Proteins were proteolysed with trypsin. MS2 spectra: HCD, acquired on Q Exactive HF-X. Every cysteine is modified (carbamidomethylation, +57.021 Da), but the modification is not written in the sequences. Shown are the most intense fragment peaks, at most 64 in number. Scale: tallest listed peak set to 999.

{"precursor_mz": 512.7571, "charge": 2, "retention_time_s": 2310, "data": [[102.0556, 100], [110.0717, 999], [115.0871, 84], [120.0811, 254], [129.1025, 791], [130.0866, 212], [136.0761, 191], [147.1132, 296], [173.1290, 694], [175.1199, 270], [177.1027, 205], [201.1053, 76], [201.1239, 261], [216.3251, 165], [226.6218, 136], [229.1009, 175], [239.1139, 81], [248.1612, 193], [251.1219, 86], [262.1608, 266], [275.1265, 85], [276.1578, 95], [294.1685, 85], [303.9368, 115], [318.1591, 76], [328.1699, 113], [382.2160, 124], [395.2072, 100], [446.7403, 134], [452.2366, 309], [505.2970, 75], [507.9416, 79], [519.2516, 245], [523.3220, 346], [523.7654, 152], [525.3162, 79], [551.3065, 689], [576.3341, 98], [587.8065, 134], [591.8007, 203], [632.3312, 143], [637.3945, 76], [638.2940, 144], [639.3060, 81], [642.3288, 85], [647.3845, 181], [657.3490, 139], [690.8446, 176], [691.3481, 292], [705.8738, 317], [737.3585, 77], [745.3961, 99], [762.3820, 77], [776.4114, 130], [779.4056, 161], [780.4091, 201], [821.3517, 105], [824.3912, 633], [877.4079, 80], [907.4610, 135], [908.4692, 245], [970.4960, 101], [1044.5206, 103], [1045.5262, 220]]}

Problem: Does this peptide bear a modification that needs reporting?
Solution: The answer is no.

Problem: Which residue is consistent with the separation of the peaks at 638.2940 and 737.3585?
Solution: Between the peaks lies a gap of 99.0645, matching valine (V), for which the residue mass is 99.0684.

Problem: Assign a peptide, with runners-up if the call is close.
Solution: TVSVNEGYR
Probability: 99%
Could also be: none in contention

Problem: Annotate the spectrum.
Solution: {"175.1199": "y1", "395.2072": "y3", "638.2940": "y5", "737.3585": "y6", "824.3912": "y7", "201.1239": "b2", "173.1290": "a2", "102.0556": "E immonium", "136.0761": "Y immonium"}
Likely also present: RHTGVIPTHHQFITNER/4 at m/z 511.52, with b2 294.1685, b4 452.2366, y4 519.2516, b5 551.3065, y6 779.4056, y7 907.4610, y8 1044.5206